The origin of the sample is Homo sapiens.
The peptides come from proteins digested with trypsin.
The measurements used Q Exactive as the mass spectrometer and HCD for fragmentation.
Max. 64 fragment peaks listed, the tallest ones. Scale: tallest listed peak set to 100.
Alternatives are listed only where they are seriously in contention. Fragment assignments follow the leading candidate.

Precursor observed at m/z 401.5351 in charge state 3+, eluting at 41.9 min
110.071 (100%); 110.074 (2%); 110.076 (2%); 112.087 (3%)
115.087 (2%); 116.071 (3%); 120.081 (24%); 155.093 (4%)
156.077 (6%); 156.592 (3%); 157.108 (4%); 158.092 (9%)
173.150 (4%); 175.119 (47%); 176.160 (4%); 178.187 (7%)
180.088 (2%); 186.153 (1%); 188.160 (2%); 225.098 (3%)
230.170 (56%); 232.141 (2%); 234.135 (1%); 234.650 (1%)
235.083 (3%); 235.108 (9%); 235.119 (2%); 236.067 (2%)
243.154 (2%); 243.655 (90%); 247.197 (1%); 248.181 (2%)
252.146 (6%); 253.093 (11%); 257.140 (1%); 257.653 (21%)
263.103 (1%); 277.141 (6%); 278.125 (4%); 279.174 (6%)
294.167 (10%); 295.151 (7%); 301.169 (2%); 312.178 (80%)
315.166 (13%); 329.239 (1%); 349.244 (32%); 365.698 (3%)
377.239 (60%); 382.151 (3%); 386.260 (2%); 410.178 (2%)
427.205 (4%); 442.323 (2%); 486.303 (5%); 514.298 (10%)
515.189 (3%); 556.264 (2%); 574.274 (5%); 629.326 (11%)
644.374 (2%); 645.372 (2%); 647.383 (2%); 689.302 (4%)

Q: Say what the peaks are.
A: 175.119 is y1, 312.178 is y2, 156.592 is y2^2, 427.205 is y3, 574.274 is y4, 689.302 is y5, 377.239 is b1, 514.298 is b2, 257.653 is b2^2, 629.326 is b3, 315.166 is b3^2, 157.108 is y1-H2O, 158.092 is y1-NH3, 294.167 is y2-H2O, 295.151 is y2-NH3, 410.178 is y3-NH3, 556.264 is y4-H2O, 349.244 is a1, 486.303 is a2, 225.098 is internal HD-CO, 235.108 is internal DF-CO, 253.093 is internal HD, 263.103 is internal DF, 515.189 is internal HDFD, 110.071 is immonium H, 112.087 is immonium R-NH3, 120.081 is immonium F, 230.170 is cleaved tag

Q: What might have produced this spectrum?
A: (tmt)-FHDFDHR
Reliability: high, 99%

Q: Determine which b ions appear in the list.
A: b1, b2 and b3.

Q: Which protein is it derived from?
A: Scaffold attachment factor B1 (SAFB, Q15424), residues 746 to 752 (not unique: other genes encoding it, 1).

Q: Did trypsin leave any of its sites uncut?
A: Missed sites: 0.

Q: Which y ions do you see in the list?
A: y1, y2, y3, y4 and y5.